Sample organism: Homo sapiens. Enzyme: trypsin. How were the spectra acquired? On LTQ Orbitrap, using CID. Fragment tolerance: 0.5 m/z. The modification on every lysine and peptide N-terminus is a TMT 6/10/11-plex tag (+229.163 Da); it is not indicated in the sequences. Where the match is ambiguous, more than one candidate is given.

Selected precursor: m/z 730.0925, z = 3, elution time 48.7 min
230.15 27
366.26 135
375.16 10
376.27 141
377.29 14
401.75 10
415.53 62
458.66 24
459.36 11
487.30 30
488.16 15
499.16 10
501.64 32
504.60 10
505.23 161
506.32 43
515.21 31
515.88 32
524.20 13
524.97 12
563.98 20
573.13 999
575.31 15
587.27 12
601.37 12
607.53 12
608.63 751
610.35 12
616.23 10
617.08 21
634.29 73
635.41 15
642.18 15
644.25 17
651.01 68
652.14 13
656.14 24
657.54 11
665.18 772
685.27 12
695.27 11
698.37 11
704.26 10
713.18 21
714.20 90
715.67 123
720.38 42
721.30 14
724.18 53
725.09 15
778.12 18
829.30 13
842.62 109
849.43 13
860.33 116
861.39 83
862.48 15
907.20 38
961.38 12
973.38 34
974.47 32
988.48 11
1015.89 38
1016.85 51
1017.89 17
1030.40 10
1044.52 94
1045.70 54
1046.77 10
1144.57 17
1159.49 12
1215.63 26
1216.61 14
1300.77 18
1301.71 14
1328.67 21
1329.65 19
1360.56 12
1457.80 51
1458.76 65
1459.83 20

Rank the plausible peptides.
KLESLDALEPEEK
How sure: 0.99
Could also be: n/a

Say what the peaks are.
* 366.26 = y4^2+
* 376.27 = y1
* 377.29 = y1 isotope
* 458.66 = b4^2+
* 505.23 = y2
* 506.32 = y2 isotope
* 515.21 = b5^2+
* 563.98 = b6-H2O^2+
* 573.13 = b6^2+
* 608.63 = b7^2+
* 634.29 = y3
* 635.41 = y3 isotope
* 665.18 = b8^2+
* 714.20 = y4-NH3
* 720.38 = b9-H2O^2+
* 724.18 = parent-H2O^3+
* 842.62 = b11^2+
* 860.33 = y5
* 861.39 = y5 isotope
* 907.20 = b12^2+
* 973.38 = y6
* 1044.52 = y7
* 1045.70 = y7 isotope
* 1215.63 = b7
* 1216.61 = b7 isotope
* 1328.67 = b8
* 1329.65 = b8 isotope
* 1457.80 = b9